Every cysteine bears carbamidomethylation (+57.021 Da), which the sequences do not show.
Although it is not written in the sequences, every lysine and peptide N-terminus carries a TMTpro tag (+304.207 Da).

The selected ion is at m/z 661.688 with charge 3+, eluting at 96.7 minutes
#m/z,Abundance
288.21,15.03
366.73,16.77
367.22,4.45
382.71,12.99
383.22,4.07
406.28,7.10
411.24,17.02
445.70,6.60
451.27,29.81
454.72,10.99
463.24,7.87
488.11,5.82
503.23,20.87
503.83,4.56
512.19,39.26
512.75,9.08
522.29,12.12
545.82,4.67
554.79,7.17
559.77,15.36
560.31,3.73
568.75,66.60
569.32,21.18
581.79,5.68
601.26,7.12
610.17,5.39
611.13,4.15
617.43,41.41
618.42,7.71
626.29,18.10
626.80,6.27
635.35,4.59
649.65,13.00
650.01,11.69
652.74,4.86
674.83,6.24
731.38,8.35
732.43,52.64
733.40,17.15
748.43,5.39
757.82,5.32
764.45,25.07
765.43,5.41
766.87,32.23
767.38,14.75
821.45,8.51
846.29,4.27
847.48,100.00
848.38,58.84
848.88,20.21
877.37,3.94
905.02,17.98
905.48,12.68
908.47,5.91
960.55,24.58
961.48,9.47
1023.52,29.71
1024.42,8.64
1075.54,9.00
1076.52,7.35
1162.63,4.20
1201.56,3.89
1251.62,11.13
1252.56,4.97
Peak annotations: y2 = 288.21; y6 2+ = 366.73; b5 2+ = 382.71; b1 = 406.28; b6 2+ = 411.24; y3 = 451.27; b7 2+ = 454.72; b2 = 463.24; b8-H2O 2+ = 503.23; b8 2+ = 512.19; y4 = 522.29; b9-H2O 2+ = 559.77; b3 = 560.31; b9 2+ = 568.75; y10 2+ = 581.79; b10 2+ = 626.29; y5 = 635.35; b12 2+ = 731.38; y6 = 732.43; y6 M+1 = 733.40; b5 = 764.45; b5 M+1 = 765.43; b13 2+ = 766.87; b6 = 821.45; y7 = 847.48; y7 M+1 = 848.38; b14 2+ = 848.88; b15 2+ = 905.02; b7 = 908.47; y8 = 960.55; y8 M+1 = 961.48; b8 = 1023.52; b8 M+1 = 1024.42; y9 = 1075.54; y9 M+1 = 1076.52; y10 = 1162.63; b10 = 1251.62; b10 M+1 = 1252.56
Candidate: TGPGFGSDIDPLAYLR (very strong)
PTMs: only the fixed ones | Molecular formula: C84[13C]7H140N20[15N]2O27 | Calculated monoisotopic mass: 1982.0434 Da | From protein: Putative secreted protein (KY5_7364, A0A291QLE7) | Location: 407-422 | Observed mass: 1982.042 Da | Order taken from the database: G4-F5

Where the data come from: Sampled organism(s): Streptomyces formicae. Digestion was done with trypsin. Fragmentation: CID; instrument: Orbitrap Eclipse. Expect fragment mass errors of up to 0.5 m/z.